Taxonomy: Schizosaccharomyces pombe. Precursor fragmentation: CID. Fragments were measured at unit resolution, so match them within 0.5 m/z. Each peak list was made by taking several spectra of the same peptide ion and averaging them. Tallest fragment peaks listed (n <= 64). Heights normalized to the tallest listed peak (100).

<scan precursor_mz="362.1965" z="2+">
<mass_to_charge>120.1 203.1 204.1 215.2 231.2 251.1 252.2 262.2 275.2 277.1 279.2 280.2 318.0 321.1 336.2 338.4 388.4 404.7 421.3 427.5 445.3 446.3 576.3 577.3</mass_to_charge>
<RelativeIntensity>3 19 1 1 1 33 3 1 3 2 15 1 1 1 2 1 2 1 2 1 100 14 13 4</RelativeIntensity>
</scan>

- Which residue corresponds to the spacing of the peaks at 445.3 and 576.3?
  Difference 131.0, in line with methionine (M) (residue mass 131.0).

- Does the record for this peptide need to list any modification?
  No modifications to list.

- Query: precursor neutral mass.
  Result 722.378 Da; calc: (m/z − 1.00728) × 2.

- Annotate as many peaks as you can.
  275.2 [y3+], 445.3 [y5+], 576.3 [y6+], 279.2 [b2+], 577.3 [b6+], 251.1 [a2+], 446.3 [y5+ iso1]

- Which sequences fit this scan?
  FMGIGAK - high, 99%

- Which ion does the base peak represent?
  That's y5+ at m/z 445.3, in other words the last 5 residues (GIGAK), charge 1+.

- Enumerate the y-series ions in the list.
  y3, y5 and y6.

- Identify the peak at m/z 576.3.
  mz=576.3; ion=y6+; description=the last 6 residues (MGIGAK), charge 1+